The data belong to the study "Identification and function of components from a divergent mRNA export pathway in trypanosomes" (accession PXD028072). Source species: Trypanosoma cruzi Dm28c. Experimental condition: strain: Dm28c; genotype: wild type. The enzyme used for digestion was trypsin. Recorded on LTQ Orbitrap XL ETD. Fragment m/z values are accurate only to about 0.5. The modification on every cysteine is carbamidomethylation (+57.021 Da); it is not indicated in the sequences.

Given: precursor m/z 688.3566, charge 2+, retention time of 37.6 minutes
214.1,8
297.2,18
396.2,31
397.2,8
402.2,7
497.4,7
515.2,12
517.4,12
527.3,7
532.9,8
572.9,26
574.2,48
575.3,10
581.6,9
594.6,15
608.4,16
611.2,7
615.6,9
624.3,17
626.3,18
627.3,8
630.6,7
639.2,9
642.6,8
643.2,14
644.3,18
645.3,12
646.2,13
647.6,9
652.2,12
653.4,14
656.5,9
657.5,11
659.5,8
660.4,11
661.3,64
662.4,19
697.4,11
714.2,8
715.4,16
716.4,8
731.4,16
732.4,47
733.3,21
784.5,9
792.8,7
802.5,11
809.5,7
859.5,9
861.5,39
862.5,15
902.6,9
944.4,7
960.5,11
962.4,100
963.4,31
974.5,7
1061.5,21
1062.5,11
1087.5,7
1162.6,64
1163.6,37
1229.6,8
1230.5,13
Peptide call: NVTVTEASGDIAAK
Probability correct: 0.99
Other possibilities: -
Molecular formula: C57H98N16O23 | Mass error: -0.3 ppm | Share of listed intensity explained: 68% | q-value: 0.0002 | Species: Trypanosoma cruzi | Neutral mass: 1374.699 Da
Fragment assignments:
214.1,8 [b2+]
297.2,18 [b3-H2O+]
396.2,31 [b4-H2O+]
397.2,8 [unassigned]
402.2,7 [y4+]
497.4,7 [b5-H2O+]
515.2,12 [b5+]
517.4,12 [y5+]
527.3,7 [unassigned]
532.9,8 [unassigned]
572.9,26 [unassigned]
574.2,48 [y6+]
575.3,10 [y6+ isotope]
581.6,9 [unassigned]
594.6,15 [unassigned]
608.4,16 [unassigned]
611.2,7 [unassigned]
615.6,9 [unassigned]
624.3,17 [unassigned]
626.3,18 [b6-H2O+]
627.3,8 [unassigned]
630.6,7 [unassigned]
639.2,9 [unassigned]
642.6,8 [unassigned]
643.2,14 [unassigned]
644.3,18 [b6+]
645.3,12 [unassigned]
646.2,13 [unassigned]
647.6,9 [unassigned]
652.2,12 [unassigned]
653.4,14 [unassigned]
656.5,9 [unassigned]
657.5,11 [unassigned]
659.5,8 [unassigned]
660.4,11 [unassigned]
661.3,64 [y7+]
662.4,19 [y7+ isotope]
697.4,11 [b7-H2O+]
714.2,8 [unassigned]
715.4,16 [b7+]
716.4,8 [b7+ isotope]
731.4,16 [unassigned]
732.4,47 [y8+]
733.3,21 [y8+ isotope]
784.5,9 [unassigned]
792.8,7 [unassigned]
802.5,11 [b8+]
809.5,7 [unassigned]
859.5,9 [b9+]
861.5,39 [y9+]
862.5,15 [y9+ isotope]
902.6,9 [unassigned]
944.4,7 [y10-H2O+]
960.5,11 [unassigned]
962.4,100 [y10+]
963.4,31 [y10+ isotope]
974.5,7 [b10+]
1061.5,21 [y11+]
1062.5,11 [y11+ isotope]
1087.5,7 [b11+]
1162.6,64 [y12+]
1163.6,37 [y12+ isotope]
1229.6,8 [b13+]
1230.5,13 [unassigned]